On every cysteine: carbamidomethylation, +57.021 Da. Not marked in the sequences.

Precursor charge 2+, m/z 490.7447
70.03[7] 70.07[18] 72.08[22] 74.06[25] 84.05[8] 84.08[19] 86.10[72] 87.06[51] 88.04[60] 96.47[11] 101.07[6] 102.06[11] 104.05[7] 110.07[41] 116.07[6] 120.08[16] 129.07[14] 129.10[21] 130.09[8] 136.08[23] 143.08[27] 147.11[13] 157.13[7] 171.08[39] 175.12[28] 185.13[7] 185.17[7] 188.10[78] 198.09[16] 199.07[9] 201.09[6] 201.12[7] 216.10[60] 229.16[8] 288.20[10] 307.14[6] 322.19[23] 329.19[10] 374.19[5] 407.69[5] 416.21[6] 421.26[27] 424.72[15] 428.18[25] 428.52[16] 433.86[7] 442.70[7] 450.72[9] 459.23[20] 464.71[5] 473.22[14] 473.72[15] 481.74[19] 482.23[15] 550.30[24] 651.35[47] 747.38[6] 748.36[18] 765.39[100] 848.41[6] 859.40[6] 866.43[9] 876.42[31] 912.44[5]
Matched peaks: y1 = 175.12, y2 = 322.19, y3 = 421.26, y4 = 550.30, y5 = 651.35, y6 = 765.39, y7 = 866.43, b2 = 216.10, y6-H2O = 747.38, y6-NH3 = 748.36, y6-H2O^2+ = 374.19, y7-H2O^2+ = 424.72, b2-H2O = 198.09, b2-NH3 = 199.07, a1 = 87.06, a2 = 188.10, precursor-H2O^2+ = 481.74, precursor-NH3^2+ = 482.23, V immonium = 72.08, T immonium = 74.06, E-H2O immonium = 84.05, E immonium = 102.06, F immonium = 120.08
Possible peptides:
1. NTNTEVFR | 99%
Molecular formula: C41H65N13O15
Calculated monoisotopic mass: 979.4723 Da
Bonds covered: 7 of 7
Protein: Myo-1 (WBGene00117765, A0A2A6B5H4)
Location: 1425-1432
Observed mass: 979.475 Da
Stretches of unproven order: none

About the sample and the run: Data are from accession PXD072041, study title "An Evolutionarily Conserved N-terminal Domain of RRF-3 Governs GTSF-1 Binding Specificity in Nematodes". The study's record names Caenorhabditis briggsae and Pristionchus pacificus. Sample details: material: whole animals (gravid adults); genotype: wild type; treatment: IgG control (rabbit IgG); time: adult; extract: immunoprecipitation. The protein sample was treated with trypsin for digestion. The fragmentation method was HCD, and the measurements were made on Q Exactive Plus.